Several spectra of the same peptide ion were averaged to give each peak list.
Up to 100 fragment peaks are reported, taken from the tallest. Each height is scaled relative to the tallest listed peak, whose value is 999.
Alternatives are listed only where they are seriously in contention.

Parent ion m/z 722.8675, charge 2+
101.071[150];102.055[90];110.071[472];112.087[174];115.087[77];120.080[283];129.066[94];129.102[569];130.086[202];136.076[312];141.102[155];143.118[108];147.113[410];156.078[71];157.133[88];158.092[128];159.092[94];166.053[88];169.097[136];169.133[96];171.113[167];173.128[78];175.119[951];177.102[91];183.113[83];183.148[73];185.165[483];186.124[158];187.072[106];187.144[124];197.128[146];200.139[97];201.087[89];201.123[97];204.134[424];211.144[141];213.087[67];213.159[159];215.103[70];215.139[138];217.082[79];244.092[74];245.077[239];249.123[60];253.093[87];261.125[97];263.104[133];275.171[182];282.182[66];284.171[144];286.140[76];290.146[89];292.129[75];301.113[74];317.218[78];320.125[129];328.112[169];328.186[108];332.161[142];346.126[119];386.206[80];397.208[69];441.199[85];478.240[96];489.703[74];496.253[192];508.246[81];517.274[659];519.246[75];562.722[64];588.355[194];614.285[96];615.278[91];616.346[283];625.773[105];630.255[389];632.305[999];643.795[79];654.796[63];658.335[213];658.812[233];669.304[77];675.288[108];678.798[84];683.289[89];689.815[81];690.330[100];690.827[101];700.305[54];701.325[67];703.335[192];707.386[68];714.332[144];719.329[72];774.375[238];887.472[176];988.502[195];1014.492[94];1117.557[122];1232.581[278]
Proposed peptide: IVDETLAAN[+0.9840]NLDR [probable]
Molecular formula: C60H101N17O24 | Calculated mass: 1443.7205 Da | Cleavages seen: 10 of 12 | Taxon: Escherichia coli | Stretches of unproven order: I1-V2, N10-L11
Fragment assignments: 632.305: y5, 175.119: y1, 517.274: y4, 185.165: a2, 1232.581: y11, 774.375: y7, 988.502: y9, 703.335: y6, 887.472: y8, 112.087: immonium R-NH3, 328.112: int(DET-H2O), 213.159: b2, 158.092: y1-NH3, 1117.557: y10, 346.126: int(DET), 328.186: b3, 614.285: y5-H2O, 615.278: y5-NH3, 102.055: immonium E, 290.146: y2, 386.206: y3-NH3, 301.113: int(AN[+0.9840]N)

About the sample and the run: This one is from Escherichia coli. Frag. method: HCD.